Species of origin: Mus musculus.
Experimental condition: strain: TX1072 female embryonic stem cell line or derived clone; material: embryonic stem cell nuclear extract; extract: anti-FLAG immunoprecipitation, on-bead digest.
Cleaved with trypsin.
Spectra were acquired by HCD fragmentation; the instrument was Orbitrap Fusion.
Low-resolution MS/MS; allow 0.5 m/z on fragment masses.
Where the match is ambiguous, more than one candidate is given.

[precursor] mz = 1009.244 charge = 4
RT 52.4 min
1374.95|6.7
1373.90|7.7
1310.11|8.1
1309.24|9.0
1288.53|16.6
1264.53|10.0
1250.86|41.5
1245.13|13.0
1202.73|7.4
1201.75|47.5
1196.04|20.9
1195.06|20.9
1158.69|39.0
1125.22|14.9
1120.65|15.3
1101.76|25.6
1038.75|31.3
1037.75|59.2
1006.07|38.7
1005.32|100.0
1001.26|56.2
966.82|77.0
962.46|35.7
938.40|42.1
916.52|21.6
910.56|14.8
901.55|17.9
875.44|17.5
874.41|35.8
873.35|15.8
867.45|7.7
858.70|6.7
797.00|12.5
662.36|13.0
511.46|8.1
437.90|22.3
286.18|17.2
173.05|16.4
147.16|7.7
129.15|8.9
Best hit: TALFENDKNAAIENDSVKPTRPSSNAIEFPDANCAGVK
Estimated probability: 0.90
Other contenders: none in contention
PTMs: none
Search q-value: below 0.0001
Labelled peaks: 147.16 = y1; 662.36 = y7; 874.41 = y9; 437.90 = y9++; 511.46 = y10++; 938.40 = y18++; 1037.75 = y20++; 1101.76 = y21++; 1195.06 = y23++; 797.00 = y23+++; 1309.24 = y25++; 873.35 = y25+++; 1373.90 = y26++; 1001.26 = y29+++; 173.05 = b2; 286.18 = b3; 1288.53 = b12; 962.46 = b27+++; 1125.22 = b31+++; 129.15 = y1-H2O; 901.55 = b8-H2O; 875.44 = y9 M+1